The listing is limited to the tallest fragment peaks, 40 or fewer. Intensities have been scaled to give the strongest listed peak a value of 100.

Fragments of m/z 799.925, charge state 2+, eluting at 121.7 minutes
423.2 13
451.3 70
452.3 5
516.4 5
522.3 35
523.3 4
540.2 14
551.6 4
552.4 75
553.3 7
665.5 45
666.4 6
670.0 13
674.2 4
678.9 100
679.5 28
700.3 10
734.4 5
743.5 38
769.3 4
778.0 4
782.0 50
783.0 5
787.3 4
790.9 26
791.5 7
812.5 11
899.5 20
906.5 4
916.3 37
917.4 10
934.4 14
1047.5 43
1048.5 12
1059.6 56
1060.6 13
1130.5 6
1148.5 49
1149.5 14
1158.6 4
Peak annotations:
678.9 y9(2+)
552.4 y2
451.3 y1
1059.6 y6
1148.5 b10
665.5 y3
1047.5 b9
743.5 y10(2+)
916.3 b8-18
522.3 b5-18
790.9 precursor-18(2+)
899.5 y5
934.4 b8
1149.5 b10 isotope
540.2 b5
1060.6 y6 isotope
423.2 b4-18
670.0 y9-18(2+)
1048.5 b9 isotope
812.5 y4
917.4 b8-18 isotope
700.3 b6
553.3 y2 isotope
1130.5 b10-18
666.4 y3 isotope
734.4 y10-18(2+)
452.3 y1 isotope
906.5 a8
769.3 b7-18
1158.6 y7
787.3 b7
Best match: [+42.0106]-AEPTVC[+57.0215]SFLTK[+304.2071] [99%]
PTMs: acetylation on the N-terminus, carbamidomethylation on C6 and a TMTpro tag on K11 | Molecular formula: C65[13C]7H116N14[15N]2O22S | Theoretical neutral mass: 1597.8346 Da | Matched intensity: 87% | Backbone bonds with an ion: 9 of 10 | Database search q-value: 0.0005 | Protein match: Zinc finger CCCH-type antiviral protein 1-like (ZC3HAV1L, Q96H79) | Organism: Homo sapiens | Measured neutral mass: 1597.835 Da

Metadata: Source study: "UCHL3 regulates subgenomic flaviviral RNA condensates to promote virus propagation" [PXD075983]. Sample from Homo sapiens. The sample: strain: HEK293; material: streptavidin pulldown of cell lysate; extract: biotinylated proteins (BASU proximity labelling, streptavidin enrichment); mixed conditions: ZIKV sfRNA-BoxB or control RNA motif, Zika virus or mock infection. Proteins were subjected to digestion with trypsin. Recorded with CID fragmentation (instrument: Q Exactive HF). MS2 resolution: low (0.5 m/z tolerance).